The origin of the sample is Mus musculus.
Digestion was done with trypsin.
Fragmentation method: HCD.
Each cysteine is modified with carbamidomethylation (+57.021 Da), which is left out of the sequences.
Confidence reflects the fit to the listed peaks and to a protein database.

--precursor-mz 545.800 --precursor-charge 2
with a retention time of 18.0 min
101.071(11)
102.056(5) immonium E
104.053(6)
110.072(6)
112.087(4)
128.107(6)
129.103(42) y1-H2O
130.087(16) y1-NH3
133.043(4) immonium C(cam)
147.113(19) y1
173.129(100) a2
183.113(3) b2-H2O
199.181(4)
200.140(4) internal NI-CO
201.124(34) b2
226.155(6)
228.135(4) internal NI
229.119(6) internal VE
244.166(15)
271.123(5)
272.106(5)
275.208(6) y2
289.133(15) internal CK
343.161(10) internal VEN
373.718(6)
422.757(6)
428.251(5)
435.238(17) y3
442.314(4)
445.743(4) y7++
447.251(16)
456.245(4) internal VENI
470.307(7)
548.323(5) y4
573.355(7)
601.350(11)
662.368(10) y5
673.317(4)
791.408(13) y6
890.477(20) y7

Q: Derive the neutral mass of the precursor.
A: 1089.585 Da, where the mass equals 2 times (m/z − 1.00728).

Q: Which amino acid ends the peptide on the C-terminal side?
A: Lysine, K.

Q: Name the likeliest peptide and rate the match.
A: TVVENICKK
Confidence: high, 99%
Close rivals: none

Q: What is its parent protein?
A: Nuclear pore complex protein Nup107 (Nup107, Q8BH74), residues 639 to 647.

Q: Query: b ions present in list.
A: b2.